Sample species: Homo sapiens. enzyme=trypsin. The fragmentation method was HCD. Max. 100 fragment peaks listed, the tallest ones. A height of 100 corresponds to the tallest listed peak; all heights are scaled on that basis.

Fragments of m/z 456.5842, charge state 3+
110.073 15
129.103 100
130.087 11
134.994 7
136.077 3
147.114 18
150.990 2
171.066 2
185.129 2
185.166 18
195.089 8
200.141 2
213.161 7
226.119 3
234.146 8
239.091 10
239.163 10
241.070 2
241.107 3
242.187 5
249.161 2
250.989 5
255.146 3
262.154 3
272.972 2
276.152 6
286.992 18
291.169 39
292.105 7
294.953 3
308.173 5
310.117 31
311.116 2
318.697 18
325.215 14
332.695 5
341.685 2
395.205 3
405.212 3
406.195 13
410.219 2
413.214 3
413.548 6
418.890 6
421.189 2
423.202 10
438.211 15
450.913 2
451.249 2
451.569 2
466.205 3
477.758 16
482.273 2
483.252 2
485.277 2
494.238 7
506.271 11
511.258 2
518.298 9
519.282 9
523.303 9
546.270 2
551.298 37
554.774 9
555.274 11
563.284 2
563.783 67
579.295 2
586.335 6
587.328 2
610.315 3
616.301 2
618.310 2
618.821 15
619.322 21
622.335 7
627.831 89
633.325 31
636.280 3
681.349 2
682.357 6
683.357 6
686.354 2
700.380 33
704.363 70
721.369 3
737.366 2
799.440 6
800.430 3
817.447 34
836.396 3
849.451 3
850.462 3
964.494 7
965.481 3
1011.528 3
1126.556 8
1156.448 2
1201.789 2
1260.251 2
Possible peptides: {"IKDGHLANLN[Deamidated]GSK": 0.95}
Theoretical neutral mass: 1366.7205 Da | Matched intensity: 71% | Bonds covered: 12 of 12 | Protein: Transcription termination factor 2, mitochondrial (MTERF2, Q49AM1) | Neutral mass: 1366.731 Da | Residues the ladder does not order: none
Peak annotations:
  110.073 immonium H
  129.103 y(1)-H2O
  130.087 y(1)-NH3
  147.114 y(1)
  185.129 int LA
  195.089 y(4)-NH3++
  234.146 y(2)
  242.187 b(2)
  276.152 b(5)++
  291.169 y(3)
  308.173 int GHL
  310.117 int DGH
  332.695 b(6)++
  406.195 y(4)
  418.890 y(12)+++
  423.202 int DGHL
  438.211 int KDGH
  450.913 p-NH3+++
  451.249 p-NH3+++ 13C
  477.758 y(9)++
  506.271 y(10)++
  519.282 y(5)
  523.303 a(5)
  551.298 b(5)
  554.774 y(11)-H2O++
  555.274 y(11)-NH3++
  563.783 y(11)++
  616.301 y(6)-NH3
  618.821 y(12)-H2O++
  619.322 y(12)-NH3++
  627.831 y(12)++
  633.325 y(6)
  686.354 y(7)-H2O
  704.363 y(7)
  799.440 y(8)-H2O
  817.447 y(8)
  1011.528 y(10)
  1126.556 y(11)